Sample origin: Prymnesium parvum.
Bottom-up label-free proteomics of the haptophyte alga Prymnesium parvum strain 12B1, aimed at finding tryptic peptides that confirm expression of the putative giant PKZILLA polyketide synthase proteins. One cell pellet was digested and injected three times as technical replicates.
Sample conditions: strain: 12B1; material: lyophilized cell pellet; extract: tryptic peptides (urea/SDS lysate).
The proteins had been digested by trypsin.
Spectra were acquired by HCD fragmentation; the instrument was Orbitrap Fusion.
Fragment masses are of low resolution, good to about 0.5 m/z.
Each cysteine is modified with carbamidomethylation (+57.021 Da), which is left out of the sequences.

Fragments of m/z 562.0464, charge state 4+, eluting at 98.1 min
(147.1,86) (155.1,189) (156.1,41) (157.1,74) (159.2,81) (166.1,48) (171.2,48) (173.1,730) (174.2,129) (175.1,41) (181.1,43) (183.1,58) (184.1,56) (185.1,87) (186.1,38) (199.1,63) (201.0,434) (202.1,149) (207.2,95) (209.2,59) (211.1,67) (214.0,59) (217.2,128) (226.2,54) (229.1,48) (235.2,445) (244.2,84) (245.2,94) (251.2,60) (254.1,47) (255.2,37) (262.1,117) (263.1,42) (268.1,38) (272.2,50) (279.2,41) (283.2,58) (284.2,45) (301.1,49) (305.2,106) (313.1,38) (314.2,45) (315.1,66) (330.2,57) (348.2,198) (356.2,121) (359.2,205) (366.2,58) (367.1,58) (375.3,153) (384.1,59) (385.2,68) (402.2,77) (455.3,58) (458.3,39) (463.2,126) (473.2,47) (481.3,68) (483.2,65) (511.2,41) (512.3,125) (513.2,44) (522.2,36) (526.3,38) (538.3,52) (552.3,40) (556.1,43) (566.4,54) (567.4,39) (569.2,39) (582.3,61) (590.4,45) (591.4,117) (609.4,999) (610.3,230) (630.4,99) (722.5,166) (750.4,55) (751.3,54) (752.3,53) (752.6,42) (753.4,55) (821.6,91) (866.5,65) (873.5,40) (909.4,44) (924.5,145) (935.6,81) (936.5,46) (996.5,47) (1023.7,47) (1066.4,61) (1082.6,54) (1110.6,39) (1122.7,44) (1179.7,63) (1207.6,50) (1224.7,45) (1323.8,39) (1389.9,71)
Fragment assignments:
mz,ion
147.1,y1 +K
262.1,y2 +D
375.3,y3 +I
512.3,y4 +H
609.4,y5 +P
305.2,y5^2
722.5,y6 +I
821.6,y7 +V
935.6,y8 +N
1082.6,y9 +F
1179.7,y10 +P
590.4,y10^2
1389.9,y12 +PL
201.0,b2 +AE
315.1,b3 +N
402.2,b4 +S
244.2,y2-18
245.2,y2-17
591.4,y5-18
183.1,b2-18
385.2,b4-17
173.1,a2
513.2,y4 13C
610.3,y5 13C
936.5,y8 13C
Shortlist:
  AENSVFAHPLPFNVIPHIDK 0.99
Elemental formula: C105H157N27O28
Calculated monoisotopic mass: 2244.1691 Da
Precursor error: -5.6 ppm
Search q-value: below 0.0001
Neutral mass: 2244.156 Da
Stretches of unproven order: A1-E2, V5-H8, P9-L10